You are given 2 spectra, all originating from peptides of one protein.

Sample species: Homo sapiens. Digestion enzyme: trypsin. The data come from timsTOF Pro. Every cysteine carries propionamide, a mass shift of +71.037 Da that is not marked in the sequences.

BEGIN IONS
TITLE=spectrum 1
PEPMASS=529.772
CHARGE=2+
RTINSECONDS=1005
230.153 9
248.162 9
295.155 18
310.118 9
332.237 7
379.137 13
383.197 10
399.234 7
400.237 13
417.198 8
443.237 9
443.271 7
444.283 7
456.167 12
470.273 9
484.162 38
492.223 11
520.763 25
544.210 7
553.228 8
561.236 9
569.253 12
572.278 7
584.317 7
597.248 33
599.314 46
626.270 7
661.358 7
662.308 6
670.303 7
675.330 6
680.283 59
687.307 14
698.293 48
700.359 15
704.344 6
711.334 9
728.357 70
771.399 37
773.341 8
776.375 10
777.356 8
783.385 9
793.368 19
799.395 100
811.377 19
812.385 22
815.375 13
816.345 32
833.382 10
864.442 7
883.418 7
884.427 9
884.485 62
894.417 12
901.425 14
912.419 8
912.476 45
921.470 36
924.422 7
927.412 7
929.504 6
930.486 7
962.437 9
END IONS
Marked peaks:
248.162	y2+ +TK
864.442	y7+
921.470	y8+ +G
310.118	b3+ +HGD
484.162	b4+ +C
597.248	b5+ +L
698.293	b6+ +T
811.377	b7+ +L
912.419	b8+ +T
230.153	y2-H2O+
444.283	y4-H2O+
680.283	b6-H2O+
793.368	b7-H2O+
894.417	b8-H2O+
456.167	a4+
569.253	a5+
670.303	a6+
783.385	a7+
884.427	a8+
520.763	prec-H2O++
Matches:
1. HGDCLTLTK, secure

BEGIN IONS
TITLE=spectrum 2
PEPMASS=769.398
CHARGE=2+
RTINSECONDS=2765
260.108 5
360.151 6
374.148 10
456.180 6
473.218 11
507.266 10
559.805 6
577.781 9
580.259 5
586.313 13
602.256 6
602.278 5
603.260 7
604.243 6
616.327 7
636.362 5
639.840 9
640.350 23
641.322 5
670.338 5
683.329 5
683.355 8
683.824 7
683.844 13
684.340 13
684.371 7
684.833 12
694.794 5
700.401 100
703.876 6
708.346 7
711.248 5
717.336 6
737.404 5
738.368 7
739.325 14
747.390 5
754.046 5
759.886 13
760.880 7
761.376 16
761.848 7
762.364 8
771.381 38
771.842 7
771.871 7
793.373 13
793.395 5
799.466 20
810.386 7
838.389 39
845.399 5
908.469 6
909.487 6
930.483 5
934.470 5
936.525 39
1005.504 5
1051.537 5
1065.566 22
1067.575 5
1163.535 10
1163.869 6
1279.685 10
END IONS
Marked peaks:
700.401	y6+
799.466	y7+ +V
936.525	y8+ +H
1065.566	y9+ +E
639.840	y11++ +NV
703.876	y12++ +Q
260.108	b2+ +MQ
374.148	b3+ +N
473.218	b4+ +V
602.256	b5+ +E
739.325	b6+ +H
838.389	b7+ +V
586.313	y5-NH3+
760.880	prec-NH3++
Matches:
1. MQNVEHVPLSLDR, secure

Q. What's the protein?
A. Proteasome subunit beta type-1 (PSMB1, P20618).

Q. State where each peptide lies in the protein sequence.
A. HGDCLTLTK (86-94), MQNVEHVPLSLDR (186-198).

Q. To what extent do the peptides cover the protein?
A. Out of 241 residues, 22; that is 9%.